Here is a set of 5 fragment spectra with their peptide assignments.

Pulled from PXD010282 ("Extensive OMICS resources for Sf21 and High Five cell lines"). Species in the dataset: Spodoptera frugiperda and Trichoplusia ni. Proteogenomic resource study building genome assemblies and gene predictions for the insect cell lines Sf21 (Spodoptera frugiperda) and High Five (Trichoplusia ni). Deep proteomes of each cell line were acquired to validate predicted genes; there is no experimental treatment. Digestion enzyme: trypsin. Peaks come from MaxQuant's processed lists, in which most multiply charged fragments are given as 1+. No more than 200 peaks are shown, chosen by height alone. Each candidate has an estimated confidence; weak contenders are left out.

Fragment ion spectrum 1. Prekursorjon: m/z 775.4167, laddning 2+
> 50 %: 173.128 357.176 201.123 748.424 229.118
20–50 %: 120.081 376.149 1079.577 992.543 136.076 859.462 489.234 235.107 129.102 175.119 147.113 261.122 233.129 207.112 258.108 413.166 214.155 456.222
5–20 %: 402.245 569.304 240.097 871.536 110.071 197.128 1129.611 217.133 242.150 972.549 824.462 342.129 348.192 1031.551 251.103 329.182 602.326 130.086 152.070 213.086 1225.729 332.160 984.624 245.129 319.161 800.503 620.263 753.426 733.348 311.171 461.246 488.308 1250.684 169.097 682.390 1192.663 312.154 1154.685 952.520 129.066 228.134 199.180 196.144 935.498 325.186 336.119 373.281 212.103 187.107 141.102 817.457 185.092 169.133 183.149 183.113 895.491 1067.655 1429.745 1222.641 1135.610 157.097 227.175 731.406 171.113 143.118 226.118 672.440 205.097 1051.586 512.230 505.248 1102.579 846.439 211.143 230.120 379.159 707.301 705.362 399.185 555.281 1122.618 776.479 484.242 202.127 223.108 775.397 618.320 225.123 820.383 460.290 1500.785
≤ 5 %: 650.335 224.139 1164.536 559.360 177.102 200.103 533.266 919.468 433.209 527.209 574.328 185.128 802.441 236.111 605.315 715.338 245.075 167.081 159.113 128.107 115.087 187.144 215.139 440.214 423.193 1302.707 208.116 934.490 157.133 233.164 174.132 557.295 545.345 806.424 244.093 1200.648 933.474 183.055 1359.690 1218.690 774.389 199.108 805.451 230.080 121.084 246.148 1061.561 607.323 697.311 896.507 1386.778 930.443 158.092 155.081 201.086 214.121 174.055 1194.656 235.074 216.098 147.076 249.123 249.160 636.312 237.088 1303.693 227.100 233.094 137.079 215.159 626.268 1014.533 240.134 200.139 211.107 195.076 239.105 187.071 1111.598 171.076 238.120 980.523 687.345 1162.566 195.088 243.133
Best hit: LDVSYLGALTDAGVR (prob. 95%)
Formula: C68H112N18O23
Intensity explained: 15%
Observed mass: 1548.819 Da
Identified fragments:
| m/z | ion |
|---|---|
| 201.123 | a2 |
| 229.118 | b2 |
| 136.076 | immonium Y |
| 859.462 | y9 |
| 175.119 | y1 |
| 402.245 | y4 |
| 972.549 | y10 |
| 1222.641 | y12 |
| 1135.610 | y11 |
| 731.406 | y7 |
| 230.120 | b2 13C |
| 202.127 | a2 13C |
| 618.320 | y6 |
| 802.441 | y8 |
| 158.092 | y1-NH3 |
| 1303.693 | y13-H2O |
| 137.079 | immonium Y 13C |
| 211.107 | b2-H2O |
Probable second peptide in the scan: VEQISPFPYDLIK [z=2] - y1 147.113, b3 357.176, y3 373.281, y4 488.308, b5 557.295, y6 748.424, y7 895.491, y8 992.543, y9 1079.577, y10 1192.663

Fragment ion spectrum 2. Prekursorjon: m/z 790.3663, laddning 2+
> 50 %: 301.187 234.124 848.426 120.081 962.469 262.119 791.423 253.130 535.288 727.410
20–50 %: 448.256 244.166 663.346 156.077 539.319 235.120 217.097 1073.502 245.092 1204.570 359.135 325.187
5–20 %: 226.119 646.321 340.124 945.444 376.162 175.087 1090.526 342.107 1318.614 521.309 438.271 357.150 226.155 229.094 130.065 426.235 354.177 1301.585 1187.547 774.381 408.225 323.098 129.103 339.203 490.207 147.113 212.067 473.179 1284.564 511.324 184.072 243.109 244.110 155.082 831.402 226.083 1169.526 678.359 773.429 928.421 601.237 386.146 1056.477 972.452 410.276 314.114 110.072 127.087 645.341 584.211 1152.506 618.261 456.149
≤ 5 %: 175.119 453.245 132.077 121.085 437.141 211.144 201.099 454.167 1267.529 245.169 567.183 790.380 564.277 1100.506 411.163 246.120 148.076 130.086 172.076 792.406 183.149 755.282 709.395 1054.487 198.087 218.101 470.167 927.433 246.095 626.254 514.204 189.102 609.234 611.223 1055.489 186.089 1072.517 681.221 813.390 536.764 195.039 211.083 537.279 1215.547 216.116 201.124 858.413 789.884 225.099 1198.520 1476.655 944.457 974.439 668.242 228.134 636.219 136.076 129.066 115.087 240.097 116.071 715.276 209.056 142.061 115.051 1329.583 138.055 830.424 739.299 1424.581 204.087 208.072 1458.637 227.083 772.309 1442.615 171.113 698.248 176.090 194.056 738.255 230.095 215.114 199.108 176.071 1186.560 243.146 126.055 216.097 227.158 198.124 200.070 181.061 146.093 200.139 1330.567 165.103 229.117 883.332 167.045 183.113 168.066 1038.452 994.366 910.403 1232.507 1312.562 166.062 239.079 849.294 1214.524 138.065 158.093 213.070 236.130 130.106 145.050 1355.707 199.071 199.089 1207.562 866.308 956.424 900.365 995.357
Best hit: NFNNQNGQQSFGPK (prob. 99%)
Formula: C67H98N22O23
Intensity explained: 55%
Observed mass: 1578.718 Da
Identified fragments:
| m/z | ion |
|---|---|
| 301.187 | y3 |
| 234.124 | a2 |
| 848.426 | y8 |
| 120.081 | immonium F |
| 962.469 | y9 |
| 262.119 | b2 |
| 535.288 | y5 |
| 448.256 | y4 |
| 244.166 | y2 |
| 663.346 | y6 |
| 1073.502 | y10-NH3 |
| 245.092 | b2-NH3 |
| 1204.570 | y11 |
| 359.135 | b3-NH3 |
| 646.321 | y6-NH3 |
| 945.444 | y9-NH3 |
| 376.162 | b3 |
| 1090.526 | y10 |
| 1318.614 | y12 |
| 357.150 | internal-NNQ |
| 226.155 | y2-H2O |
| 229.094 | internal-NN |
| 1301.585 | y12-NH3 |
| 1187.547 | y11-NH3 |
| 774.381 | y7-NH3 |
| 129.103 | y1-H2O |
| 490.207 | b4 |
| 147.113 | y1 |
| 473.179 | b4-NH3 |
| 243.109 | internal-NQ |
| 155.082 | internal-GP |
| 831.402 | y8-NH3 |
| 601.237 | b5-NH3 |
| 127.087 | internal-GP-CO |
| 645.341 | y6-H2O |
| 618.261 | b5 |
| 121.085 | immonium F 13C |
| 201.099 | internal-NN-CO |
| 245.169 | y2 13C |
| 130.086 | y1-NH3 |
| 198.087 | internal-QS-H2O |
| 246.095 | b2-NH3 13C |
| 186.089 | internal-GQ |
| 1072.517 | y10-H2O |
| 536.764 | y10-H2O^2+ |
| 944.457 | y9-H2O |
| 715.276 | b6-NH3 |
| 830.424 | y8-H2O |
| 772.309 | b7-NH3 |
| 230.095 | internal-NN 13C |
| 215.114 | internal-NQ-CO |
| 1186.560 | y11-H2O |
| 216.097 | internal-QS |
| 227.158 | y2-H2O 13C |
| 158.093 | internal-GQ-CO |
| 130.106 | y1-H2O 13C |
| 199.089 | internal-QS-H2O 13C |
| 900.365 | b8-NH3 |

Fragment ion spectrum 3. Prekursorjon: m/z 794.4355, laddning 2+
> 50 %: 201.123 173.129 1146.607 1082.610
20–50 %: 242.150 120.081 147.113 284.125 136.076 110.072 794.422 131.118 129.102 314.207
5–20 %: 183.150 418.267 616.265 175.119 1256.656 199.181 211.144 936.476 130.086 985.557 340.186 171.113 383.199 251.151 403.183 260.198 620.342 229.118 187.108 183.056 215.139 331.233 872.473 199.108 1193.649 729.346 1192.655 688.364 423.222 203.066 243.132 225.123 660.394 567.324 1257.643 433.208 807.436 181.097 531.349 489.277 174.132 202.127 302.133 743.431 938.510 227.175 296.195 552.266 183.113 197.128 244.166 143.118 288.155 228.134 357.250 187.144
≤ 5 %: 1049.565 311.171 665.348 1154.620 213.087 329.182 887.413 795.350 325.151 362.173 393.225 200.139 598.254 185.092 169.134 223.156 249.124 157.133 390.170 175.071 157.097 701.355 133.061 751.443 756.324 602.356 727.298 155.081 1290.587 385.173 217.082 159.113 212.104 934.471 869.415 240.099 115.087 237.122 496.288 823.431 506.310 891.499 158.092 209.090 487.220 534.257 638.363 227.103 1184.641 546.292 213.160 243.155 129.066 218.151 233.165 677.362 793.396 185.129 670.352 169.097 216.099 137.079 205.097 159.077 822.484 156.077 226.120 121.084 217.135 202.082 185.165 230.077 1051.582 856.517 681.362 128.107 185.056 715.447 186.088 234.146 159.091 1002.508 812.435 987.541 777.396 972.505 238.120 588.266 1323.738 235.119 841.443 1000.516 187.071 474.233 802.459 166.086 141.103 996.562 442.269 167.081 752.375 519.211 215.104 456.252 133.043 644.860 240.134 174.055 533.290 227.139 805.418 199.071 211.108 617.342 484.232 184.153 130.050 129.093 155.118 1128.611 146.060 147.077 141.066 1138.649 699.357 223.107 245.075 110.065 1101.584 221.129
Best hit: SIIQPLEM(+15.99)EISALK (prob. 99%)
Formula: C70H122N16O23S
Intensity explained: 44%
Observed mass: 1586.856 Da
Identified fragments:
| m/z | ion |
|---|---|
| 201.123 | b2 |
| 173.129 | a2 |
| 1146.607 | y10 |
| 1082.610 | y10-CH4SO |
| 147.113 | y1 |
| 129.102 | y1-H2O |
| 314.207 | b3 |
| 418.267 | y4 |
| 616.265 | internal-PLEM(+15.99)E |
| 1256.656 | y11-H2O |
| 936.476 | y8 |
| 130.086 | y1-NH3 |
| 985.557 | y9-CH4SO |
| 340.186 | internal-PLE |
| 260.198 | y2 |
| 331.233 | y3 |
| 872.473 | y8-CH4SO |
| 1193.649 | b11-CH4SO |
| 729.346 | internal-PLEM(+15.99)EI |
| 660.394 | y6 |
| 1257.643 | b11 |
| 807.436 | y7 |
| 531.349 | y5 |
| 174.132 | a2 13C |
| 202.127 | b2 13C |
| 743.431 | y7-CH4SO |
| 296.195 | b3-H2O |
| 183.113 | b2-H2O |
| 1049.565 | y9 |
| 390.170 | internal-LEM(+15.99) |
| 487.220 | internal-PLEM(+15.99) |
| 442.269 | b4 |
| 519.211 | internal-LEM(+15.99)E |
| 1128.611 | y10-H2O |

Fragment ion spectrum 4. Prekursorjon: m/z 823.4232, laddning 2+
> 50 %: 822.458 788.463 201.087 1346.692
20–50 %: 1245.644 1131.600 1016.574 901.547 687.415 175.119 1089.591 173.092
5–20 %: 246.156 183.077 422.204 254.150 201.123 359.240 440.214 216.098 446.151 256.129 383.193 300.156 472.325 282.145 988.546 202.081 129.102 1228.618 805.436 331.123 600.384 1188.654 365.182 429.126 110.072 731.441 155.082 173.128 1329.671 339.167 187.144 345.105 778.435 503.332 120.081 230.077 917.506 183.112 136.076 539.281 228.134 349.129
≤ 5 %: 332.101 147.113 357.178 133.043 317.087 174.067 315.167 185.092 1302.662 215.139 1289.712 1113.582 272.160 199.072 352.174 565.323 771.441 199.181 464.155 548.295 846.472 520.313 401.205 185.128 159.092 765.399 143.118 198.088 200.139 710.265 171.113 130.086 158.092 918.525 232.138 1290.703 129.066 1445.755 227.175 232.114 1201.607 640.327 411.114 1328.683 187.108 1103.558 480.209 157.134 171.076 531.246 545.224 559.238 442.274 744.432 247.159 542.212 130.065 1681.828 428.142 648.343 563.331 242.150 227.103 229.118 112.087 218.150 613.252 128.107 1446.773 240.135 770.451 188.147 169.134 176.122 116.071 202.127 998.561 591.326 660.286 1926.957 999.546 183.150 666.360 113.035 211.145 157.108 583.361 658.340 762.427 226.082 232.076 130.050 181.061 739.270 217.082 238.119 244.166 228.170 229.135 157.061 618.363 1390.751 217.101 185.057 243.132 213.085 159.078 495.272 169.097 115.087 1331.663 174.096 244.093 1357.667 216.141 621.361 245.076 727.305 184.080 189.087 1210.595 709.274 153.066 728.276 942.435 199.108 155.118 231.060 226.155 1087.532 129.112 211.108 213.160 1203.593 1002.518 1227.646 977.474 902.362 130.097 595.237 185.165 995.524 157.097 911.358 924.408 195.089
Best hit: EAVTNDDITSQLLAR (prob. 99%)
Formula: C68H116N20O27
Intensity explained: 59%
Observed mass: 1644.832 Da
Identified fragments:
| m/z | ion |
|---|---|
| 788.463 | y7 |
| 201.087 | b2 |
| 1346.692 | y12 |
| 1245.644 | y11 |
| 1131.600 | y10 |
| 1016.574 | y9 |
| 901.547 | y8 |
| 687.415 | y6 |
| 175.119 | y1 |
| 173.092 | a2 |
| 246.156 | y2 |
| 183.077 | b2-H2O |
| 201.123 | internal-VT |
| 359.240 | y3 |
| 216.098 | internal-TN |
| 446.151 | internal-TNDD |
| 383.193 | b4-H2O |
| 300.156 | b3 |
| 472.325 | y4 |
| 282.145 | b3-H2O |
| 202.081 | internal-ND-CO |
| 1228.618 | y11-NH3 |
| 331.123 | internal-TND |
| 600.384 | y5 |
| 173.128 | internal-VT-CO |
| 1329.671 | y12-NH3 |
| 187.144 | internal-IT-CO |
| 345.105 | internal-NDD |
| 230.077 | internal-ND |
| 183.112 | internal-VT-H2O |
| 315.167 | internal-VTN |
| 215.139 | internal-IT |
| 1113.582 | y10-H2O |
| 272.160 | a3 |
| 771.441 | y7-NH3 |
| 199.181 | internal-LL-CO |
| 401.205 | b4 |
| 185.128 | internal-LA |
| 143.118 | internal-AV-CO |
| 198.088 | internal-TN-H2O |
| 171.113 | internal-AV |
| 158.092 | y1-NH3 |
| 1445.755 | y13 |
| 227.175 | internal-LL |
| 1328.683 | y12-H2O |
| 157.134 | internal-LA-CO |
| 171.076 | internal-TS-H2O |
| 442.274 | y8-H2O^2+ |
| 247.159 | y2 13C |
| 242.150 | internal-QL |
| 229.118 | internal-DI |
| 112.087 | immonium R-NH3 |
| 613.252 | b6-NH3 |
| 770.451 | y7-H2O |
| 188.147 | internal-IT-CO 13C |
| 176.122 | y1 13C |
| 202.127 | internal-VT 13C |
| 998.561 | y9-H2O |
| 999.546 | y9-NH3 |
| 157.108 | y1-H2O |
| 583.361 | y5-NH3 |
| 217.101 | internal-TN 13C |
| 174.096 | a2 13C |
| 216.141 | internal-IT 13C |
| 184.080 | b2-H2O 13C |
| 189.087 | internal-TS |
| 728.276 | b7-NH3 |
| 231.060 | internal-DD |
| 129.112 | immonium R |

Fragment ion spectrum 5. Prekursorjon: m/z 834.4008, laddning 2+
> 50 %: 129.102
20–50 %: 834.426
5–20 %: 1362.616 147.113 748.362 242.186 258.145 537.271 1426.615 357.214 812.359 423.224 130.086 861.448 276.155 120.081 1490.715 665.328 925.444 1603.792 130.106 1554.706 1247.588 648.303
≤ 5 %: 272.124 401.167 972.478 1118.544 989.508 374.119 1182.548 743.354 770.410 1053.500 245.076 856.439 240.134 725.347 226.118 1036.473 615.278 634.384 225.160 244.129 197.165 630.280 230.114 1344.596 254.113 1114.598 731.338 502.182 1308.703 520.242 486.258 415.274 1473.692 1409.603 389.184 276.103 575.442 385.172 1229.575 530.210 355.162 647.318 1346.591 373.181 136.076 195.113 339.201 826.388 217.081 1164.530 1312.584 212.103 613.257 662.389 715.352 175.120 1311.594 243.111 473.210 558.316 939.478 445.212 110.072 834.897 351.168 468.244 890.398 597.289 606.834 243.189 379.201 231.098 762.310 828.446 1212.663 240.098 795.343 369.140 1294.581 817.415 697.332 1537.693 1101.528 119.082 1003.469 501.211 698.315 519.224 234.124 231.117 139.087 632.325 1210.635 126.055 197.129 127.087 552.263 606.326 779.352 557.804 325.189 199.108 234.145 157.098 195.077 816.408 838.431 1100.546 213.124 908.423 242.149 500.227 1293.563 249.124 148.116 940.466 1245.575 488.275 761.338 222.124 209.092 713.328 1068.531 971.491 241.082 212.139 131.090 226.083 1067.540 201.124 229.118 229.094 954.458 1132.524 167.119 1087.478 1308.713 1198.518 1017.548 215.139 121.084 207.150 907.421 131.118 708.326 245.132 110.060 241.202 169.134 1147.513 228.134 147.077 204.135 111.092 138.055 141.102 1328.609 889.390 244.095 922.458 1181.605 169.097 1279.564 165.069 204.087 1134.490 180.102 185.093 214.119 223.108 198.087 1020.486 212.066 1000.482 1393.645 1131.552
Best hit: LKDEEQLM(+15.99)QNFEK (prob. 99%)
Formula: C71H114N18O26S
Intensity explained: 64%
Observed mass: 1666.787 Da
Identified fragments:
| m/z | ion |
|---|---|
| 129.102 | y1-H2O |
| 1362.616 | y11-CH4SO |
| 147.113 | y1 |
| 748.362 | y6-CH4SO |
| 242.186 | b2 |
| 258.145 | y2-H2O |
| 537.271 | y4 |
| 1426.615 | y11 |
| 357.214 | b3 |
| 812.359 | y6 |
| 423.224 | y3 |
| 130.086 | y1-NH3 |
| 861.448 | y7-CH4SO |
| 276.155 | y2 |
| 120.081 | immonium F |
| 1490.715 | y12-CH4SO |
| 665.328 | y5 |
| 925.444 | y7 |
| 130.106 | y1-H2O 13C |
| 1554.706 | y12 |
| 1247.588 | y10-CH4SO |
| 648.303 | y5-NH3 |
| 1118.544 | y9-CH4SO |
| 989.508 | y8-CH4SO |
| 374.119 | internal-DEE |
| 1182.548 | y9 |
| 743.354 | b6 |
| 1053.500 | y8 |
| 856.439 | b7 |
| 725.347 | b6-H2O |
| 1036.473 | y8-NH3 |
| 225.160 | b2-NH3 |
| 502.182 | internal-DEEQ |
| 520.242 | y4-NH3 |
| 486.258 | b4 |
| 1409.603 | y11-NH3 |
| 389.184 | internal-QLM(+15.99) |
| 647.318 | y5-H2O |
| 339.201 | b3-H2O |
| 1164.530 | y9-H2O |
| 1311.594 | y10 |
| 939.478 | b8-CH4SO |
| 468.244 | b4-H2O |
| 597.289 | b5-H2O |
| 243.189 | b2 13C |
| 828.446 | a7 |
| 795.343 | y6-NH3 |
| 1537.693 | y12-NH3 |
| 1003.469 | b8 |
| 838.431 | b7-H2O |
| 908.423 | y7-NH3 |
| 1293.563 | y10-H2O |
| 148.116 | y1 13C |
| 1245.575 | b10 |
| 761.338 | b12^2+ |
| 131.090 | y1-NH3 13C |
| 1067.540 | b9-CH4SO |
| 121.084 | immonium F 13C |
| 907.421 | y7-H2O |